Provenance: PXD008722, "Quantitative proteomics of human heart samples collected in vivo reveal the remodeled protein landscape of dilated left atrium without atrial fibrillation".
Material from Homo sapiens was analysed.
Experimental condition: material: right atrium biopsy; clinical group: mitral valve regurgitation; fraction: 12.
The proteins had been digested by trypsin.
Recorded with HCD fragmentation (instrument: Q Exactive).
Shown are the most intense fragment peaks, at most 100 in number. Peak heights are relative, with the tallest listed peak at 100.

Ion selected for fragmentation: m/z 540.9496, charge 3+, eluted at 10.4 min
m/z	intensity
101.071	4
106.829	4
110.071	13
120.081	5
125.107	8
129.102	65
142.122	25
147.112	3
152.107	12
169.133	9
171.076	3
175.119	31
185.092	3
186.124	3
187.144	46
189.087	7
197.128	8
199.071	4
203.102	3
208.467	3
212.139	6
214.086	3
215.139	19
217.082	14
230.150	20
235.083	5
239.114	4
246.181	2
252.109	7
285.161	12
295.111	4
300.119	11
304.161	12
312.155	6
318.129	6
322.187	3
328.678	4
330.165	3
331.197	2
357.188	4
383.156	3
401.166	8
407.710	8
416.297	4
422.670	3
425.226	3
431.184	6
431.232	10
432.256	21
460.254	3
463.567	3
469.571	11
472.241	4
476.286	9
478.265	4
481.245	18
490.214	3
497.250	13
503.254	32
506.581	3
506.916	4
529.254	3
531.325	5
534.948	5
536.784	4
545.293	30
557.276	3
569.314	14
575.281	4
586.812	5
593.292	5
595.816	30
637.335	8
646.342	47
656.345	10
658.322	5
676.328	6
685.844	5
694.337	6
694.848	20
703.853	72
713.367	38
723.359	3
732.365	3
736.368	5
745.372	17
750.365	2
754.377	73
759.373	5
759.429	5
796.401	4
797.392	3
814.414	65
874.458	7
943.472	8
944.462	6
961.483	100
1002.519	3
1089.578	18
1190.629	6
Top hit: LTDTTKFTGSHKER
Match probability: 0.99
Other candidates: none close
Molecular formula: C69H113N21O24; Theoretical neutral mass: 1619.8267 Da; Precursor mass error: +0.1 ppm; Explained intensity: 75%; Bond coverage: 13 of 13; From protein: Tubulin polymerization-promoting protein (TPPP, O94811); Protein positions: 166-179; Organism: Homo sapiens
Peak identities: y1 at 175.119; y2 at 304.161; y3 at 432.256; y4 at 569.314; y4^2 at 285.161; y5 at 656.345; y5^2 at 328.678; y6 at 713.367; y6^2 at 357.188; y7 at 814.414; y7^2 at 407.710; y8 at 961.483; y8^2 at 481.245; y9 at 1089.578; y9^2 at 545.293; y10 at 1190.629; y10^2 at 595.816; y11^2 at 646.342; y11^3 at 431.232; y12^2 at 703.853; y12^3 at 469.571; y13^2 at 754.377; y13^3 at 503.254; b2 at 215.139; b3 at 330.165; y7-H2O at 796.401; y7-NH3 at 797.392; y8-H2O at 943.472; y8-NH3 at 944.462; y8-H2O^2 at 472.241; y9-NH3^2 at 536.784; y10-H2O^2 at 586.812; y11-H2O^2 at 637.335; y12-H2O^2 at 694.848; y13-H2O^2 at 745.372; b2-H2O at 197.128; b3-H2O at 312.155; a2 at 187.144; parent-H2O^3 at 534.948; internal TT-H2O at 185.092; internal TD-CO at 189.087; internal TD-H2O at 199.071; internal TT at 203.102; internal TK-H2O at 212.139; internal TD at 217.082; internal TK at 230.150; internal TDT-H2O at 300.119; internal TDT at 318.129; internal TTK at 331.197; internal TTKF at 478.265; immonium H at 110.071; immonium F at 120.081